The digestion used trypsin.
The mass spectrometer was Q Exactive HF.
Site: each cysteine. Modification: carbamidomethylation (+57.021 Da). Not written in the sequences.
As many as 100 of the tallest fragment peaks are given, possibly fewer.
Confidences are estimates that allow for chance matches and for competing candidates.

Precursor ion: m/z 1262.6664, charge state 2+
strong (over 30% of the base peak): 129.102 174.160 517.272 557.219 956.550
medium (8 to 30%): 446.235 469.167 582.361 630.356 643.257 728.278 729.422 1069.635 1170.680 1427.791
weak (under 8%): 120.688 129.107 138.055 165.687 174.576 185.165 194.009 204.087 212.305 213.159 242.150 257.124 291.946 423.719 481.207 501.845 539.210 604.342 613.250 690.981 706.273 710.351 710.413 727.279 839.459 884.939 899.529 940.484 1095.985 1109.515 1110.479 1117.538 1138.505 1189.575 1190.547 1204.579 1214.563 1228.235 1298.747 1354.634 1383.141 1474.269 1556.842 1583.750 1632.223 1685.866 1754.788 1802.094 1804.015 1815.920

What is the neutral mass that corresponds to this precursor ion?
2523.318 Da, where the mass equals 2 times (m/z − 1.00728).

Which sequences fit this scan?
VILQQQEEEEQTIGGIVIANNAK (confidence 0.99)

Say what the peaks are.
y1-H2O (129.102); a2 (185.165); b2 (213.159); y4 (446.235); y5 (517.272); b5 (582.361); y6 (630.356); b6 (710.413); y7 (729.422); b7 (839.459); y9 (899.529); y10 (956.550); y11 (1069.635); y12 (1170.680); y13 (1298.747); b11 (1354.634); y14 (1427.791); y16 (1685.866)